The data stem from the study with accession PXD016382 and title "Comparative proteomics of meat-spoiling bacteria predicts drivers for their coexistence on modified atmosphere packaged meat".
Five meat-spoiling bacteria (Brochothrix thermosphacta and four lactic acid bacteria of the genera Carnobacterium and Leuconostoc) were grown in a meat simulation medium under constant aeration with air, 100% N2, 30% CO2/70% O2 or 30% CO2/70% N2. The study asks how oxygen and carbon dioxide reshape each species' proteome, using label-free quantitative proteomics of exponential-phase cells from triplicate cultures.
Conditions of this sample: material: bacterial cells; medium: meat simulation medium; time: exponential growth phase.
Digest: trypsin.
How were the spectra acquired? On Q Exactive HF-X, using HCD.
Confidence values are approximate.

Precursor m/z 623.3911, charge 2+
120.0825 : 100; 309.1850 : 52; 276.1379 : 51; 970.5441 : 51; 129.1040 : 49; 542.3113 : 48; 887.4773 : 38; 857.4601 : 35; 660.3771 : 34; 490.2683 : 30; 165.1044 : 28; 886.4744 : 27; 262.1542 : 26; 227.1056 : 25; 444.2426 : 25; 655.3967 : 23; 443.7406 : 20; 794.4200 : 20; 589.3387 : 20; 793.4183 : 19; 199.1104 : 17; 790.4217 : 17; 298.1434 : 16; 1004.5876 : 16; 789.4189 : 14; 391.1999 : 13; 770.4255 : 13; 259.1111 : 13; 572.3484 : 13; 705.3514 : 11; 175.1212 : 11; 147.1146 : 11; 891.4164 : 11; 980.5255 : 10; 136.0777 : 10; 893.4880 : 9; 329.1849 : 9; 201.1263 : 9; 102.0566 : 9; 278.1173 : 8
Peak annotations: y1 147.11, y5 572.35, y9 1004.59, y1-H2O 129.10, imm F 120.08
Candidates:
1. KIATLFPQISK (confidence 90%)
Mods: none
Elemental formula: C59H100N14O15
Calculated mass: 1244.7493 Da
Precursor error: +14.7 ppm
Explained intensity: 20%
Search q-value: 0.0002
Order not fixed by the main ion series: K1-I2, A3-F6, P7-S10